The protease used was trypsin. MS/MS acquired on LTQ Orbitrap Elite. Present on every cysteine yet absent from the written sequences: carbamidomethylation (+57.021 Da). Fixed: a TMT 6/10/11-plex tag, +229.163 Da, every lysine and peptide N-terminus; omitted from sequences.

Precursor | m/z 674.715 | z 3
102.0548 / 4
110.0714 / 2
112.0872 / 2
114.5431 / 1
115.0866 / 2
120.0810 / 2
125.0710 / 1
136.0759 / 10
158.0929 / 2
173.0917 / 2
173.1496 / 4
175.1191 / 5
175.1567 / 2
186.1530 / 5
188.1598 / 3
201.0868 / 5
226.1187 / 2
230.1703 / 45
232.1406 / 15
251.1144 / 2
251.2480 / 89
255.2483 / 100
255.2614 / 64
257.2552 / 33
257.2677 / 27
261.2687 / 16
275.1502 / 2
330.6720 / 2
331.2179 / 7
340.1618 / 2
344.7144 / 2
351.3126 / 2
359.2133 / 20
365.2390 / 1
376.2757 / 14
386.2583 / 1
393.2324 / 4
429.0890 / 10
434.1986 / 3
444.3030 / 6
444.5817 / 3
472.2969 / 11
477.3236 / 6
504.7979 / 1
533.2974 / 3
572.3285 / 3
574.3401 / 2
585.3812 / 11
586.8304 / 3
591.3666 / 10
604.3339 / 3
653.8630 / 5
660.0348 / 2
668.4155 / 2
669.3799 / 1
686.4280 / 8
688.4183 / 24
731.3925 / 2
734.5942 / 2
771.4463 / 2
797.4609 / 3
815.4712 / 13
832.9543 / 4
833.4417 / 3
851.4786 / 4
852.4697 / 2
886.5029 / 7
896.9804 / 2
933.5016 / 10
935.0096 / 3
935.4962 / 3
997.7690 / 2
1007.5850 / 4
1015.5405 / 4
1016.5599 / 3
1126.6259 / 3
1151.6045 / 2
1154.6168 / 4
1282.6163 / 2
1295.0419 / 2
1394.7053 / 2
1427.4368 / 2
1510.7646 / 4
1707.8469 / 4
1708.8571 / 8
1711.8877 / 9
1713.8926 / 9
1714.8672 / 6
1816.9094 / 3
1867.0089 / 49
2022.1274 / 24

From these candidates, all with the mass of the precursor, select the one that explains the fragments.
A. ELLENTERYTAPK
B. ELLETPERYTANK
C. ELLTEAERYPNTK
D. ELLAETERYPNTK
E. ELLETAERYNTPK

C

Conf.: 0.99
Fragment assignments:
  102.0548 imm. E
  112.0872 imm. R-NH3
  136.0759 imm. Y
  230.1703 cleaved tag
  331.2179 a(1)
  344.7144 y(4)(2+)
  359.2133 b(1)
  376.2757 y(1)
  444.3030 a(2)
  472.2969 b(2)
  477.3236 y(2)
  574.3401 y(3)-NH3
  585.3812 b(3)
  591.3666 y(3)
  604.3339 y(8)(2+)
  668.4155 b(4)-H2O
  686.4280 b(4)
  688.4183 y(4)
  797.4609 b(5)-H2O
  815.4712 b(5)
  851.4786 y(5)
  886.5029 b(6)
  1007.5850 y(6)
  1154.6168 b(8)-NH3
  2022.1274 prec